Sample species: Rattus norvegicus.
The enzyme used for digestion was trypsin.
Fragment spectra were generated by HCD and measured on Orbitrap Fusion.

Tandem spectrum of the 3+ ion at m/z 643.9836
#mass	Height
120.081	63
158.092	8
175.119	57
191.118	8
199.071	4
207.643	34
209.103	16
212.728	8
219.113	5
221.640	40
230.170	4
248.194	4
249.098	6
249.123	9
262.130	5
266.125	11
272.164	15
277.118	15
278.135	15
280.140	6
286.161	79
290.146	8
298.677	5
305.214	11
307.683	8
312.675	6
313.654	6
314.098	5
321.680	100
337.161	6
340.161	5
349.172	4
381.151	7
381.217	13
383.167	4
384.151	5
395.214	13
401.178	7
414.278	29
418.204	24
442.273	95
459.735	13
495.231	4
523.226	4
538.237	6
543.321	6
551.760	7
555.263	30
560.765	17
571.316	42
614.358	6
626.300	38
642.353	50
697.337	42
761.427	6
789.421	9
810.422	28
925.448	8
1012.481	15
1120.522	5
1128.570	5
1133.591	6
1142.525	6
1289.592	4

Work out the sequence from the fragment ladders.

The precursor m/z of 643.9836 at charge 3+ translates to a neutral mass of 1928.929 Da.

y ladder, read from the C-terminal end, beginning with water plus a proton (19.018):
y1 175.119: +156.101 = R
y2 290.146: +115.027 = D
y3 418.204: +128.058 = Q
y4 555.263: +137.059 = H
y5 626.300: +71.037 = A
y6 697.337: +71.037 = A
y7 810.422: +113.085 = L/I
y8 925.448: +115.026 = D
y9 1012.481: +87.033 = S
Last y ion to whole peptide (MH+): 917.46 = residues left unassigned

b series, N-terminal end first, starting from the mass of a proton (1.007):
b1 442.273: +441.266 = H with the terminal +304.21
b2 571.316: +129.043 = E
b3 642.353: +71.037 = A
b4 789.421: +147.068 = F
b(n) 1120.522: +331.101 = residues left unassigned

Given the precursor mass, the b ion at 789.421 and the y ion at 1012.481 break bonds that are 129.04 apart: E

Peptide matched to the spectrum: [+304.2071]-HEAFESDLAAHQDR, computed mass 1928.930 Da. The masses do not tell L from I, so that choice is not read from the ladders.

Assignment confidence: 99%
What each peak is: 175.12 (y1); 290.15 (y2); 418.20 (y3); 555.26 (y4); 278.14 (y4++); 626.30 (y5); 313.65 (y5++); 697.34 (y6); 349.17 (y6++); 810.42 (y7); 925.45 (y8); 1012.48 (y9); 442.27 (b1); 221.64 (b1++); 571.32 (b2); 286.16 (b2++); 642.35 (b3); 321.68 (b3++); 789.42 (b4); 395.21 (b4++); 459.74 (b5++); 1120.52 (b7); 560.77 (b7++); 158.09 (y1-NH3); 401.18 (y3-NH3); 538.24 (y4-NH3); 312.68 (b3-H2O++); 551.76 (b7-H2O++); 414.28 (a1); 543.32 (a2); 614.36 (a3); 761.43 (a4); 191.12 (int. AF-CO); 209.10 (int. AH); 219.11 (int. AF); 249.12 (int. FE-CO); 266.13 (int. HQ); 277.12 (int. FE); 280.14 (int. AAH); 337.16 (int. AHQ); 381.15 (int. HQD); 120.08 (imm F); 305.21 (tag ion)